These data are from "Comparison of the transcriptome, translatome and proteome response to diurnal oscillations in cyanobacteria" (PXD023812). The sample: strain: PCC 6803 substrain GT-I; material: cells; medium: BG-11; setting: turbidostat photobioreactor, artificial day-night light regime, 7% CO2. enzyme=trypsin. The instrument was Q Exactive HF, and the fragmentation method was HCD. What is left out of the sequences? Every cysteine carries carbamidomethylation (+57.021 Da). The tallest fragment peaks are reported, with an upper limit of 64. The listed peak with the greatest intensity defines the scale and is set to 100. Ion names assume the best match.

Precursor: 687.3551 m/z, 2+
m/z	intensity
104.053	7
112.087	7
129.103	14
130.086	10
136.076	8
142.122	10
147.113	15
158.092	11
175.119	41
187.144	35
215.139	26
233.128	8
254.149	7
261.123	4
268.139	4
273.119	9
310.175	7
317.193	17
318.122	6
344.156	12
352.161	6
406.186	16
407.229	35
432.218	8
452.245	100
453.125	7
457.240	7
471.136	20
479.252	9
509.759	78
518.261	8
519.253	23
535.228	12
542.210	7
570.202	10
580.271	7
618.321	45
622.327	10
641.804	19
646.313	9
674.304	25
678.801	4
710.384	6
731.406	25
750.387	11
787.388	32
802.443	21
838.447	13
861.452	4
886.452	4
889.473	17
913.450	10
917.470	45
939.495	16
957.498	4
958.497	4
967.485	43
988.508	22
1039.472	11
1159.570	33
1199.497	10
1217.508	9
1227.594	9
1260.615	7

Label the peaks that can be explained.
112.087	immonium R-NH3
129.103	y1-H2O
130.086	y1-NH3
136.076	immonium Y
147.113	y1
268.139	b2
310.175	y2
407.229	y3
518.261	y4-H2O
519.253	y4-NH3
580.271	b5-NH3
646.313	y5-H2O
710.384	b6
838.447	b7
939.495	a8
967.485	b8
1227.594	b10

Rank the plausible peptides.
[Gln->pyro-Glu]-QRIESIQEPYK
Probability: 99%

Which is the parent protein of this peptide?
Threonine--tRNA ligase (thrS, Q55806), residues 100 to 110.

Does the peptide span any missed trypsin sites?
1, after R2.

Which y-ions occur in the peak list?
y1, y2 and y3.